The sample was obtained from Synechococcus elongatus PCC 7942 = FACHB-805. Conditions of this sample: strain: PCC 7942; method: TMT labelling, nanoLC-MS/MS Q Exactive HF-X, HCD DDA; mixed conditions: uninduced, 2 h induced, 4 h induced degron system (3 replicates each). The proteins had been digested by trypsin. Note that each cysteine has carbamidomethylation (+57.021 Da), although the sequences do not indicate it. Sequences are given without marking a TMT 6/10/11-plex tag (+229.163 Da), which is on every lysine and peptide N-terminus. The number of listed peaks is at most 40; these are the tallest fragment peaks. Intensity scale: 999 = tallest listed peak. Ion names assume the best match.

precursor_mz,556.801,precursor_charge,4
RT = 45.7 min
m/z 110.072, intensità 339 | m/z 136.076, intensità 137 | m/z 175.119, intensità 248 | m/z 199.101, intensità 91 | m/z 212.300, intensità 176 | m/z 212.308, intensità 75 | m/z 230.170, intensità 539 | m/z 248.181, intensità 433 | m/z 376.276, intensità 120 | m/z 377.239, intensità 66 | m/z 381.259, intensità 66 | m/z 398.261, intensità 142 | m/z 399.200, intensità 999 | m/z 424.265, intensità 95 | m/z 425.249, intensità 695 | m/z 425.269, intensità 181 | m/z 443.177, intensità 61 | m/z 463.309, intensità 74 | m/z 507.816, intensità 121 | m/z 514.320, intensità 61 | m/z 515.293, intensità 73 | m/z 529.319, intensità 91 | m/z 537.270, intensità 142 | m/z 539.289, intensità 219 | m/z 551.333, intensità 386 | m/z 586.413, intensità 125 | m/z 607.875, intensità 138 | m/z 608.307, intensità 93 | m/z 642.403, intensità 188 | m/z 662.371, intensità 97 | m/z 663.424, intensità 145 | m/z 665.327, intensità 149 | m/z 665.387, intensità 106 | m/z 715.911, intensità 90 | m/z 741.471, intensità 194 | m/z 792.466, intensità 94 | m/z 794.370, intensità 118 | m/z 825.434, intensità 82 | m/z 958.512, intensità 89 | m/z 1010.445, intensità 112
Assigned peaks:
tag ion 230.170
y1 376.276
b1 377.239
y7++ 507.816
b2 537.270
y8++ 551.333
y3 586.413
y9++ 607.875
b3 608.307
b4 665.327
y10++ 665.387
y11++ 715.911
b5 794.370
b7 1010.445
Sequences that fit:
1. FCAGETDISNASRPIK (prob. 99%)
Mods: only the fixed ones | Formula: C90[13C]8H160N24[15N]2O30S | Calculated mass: 2223.1723 Da | Cleavages seen: 11 of 15 | Measured neutral mass: 2223.175 Da
Likely co-fragmented peptide: AEVLVHESLSK [z=3] - y2 463.309, b3 529.319, b4 642.403, y4 663.424, b5 741.471, y5 792.466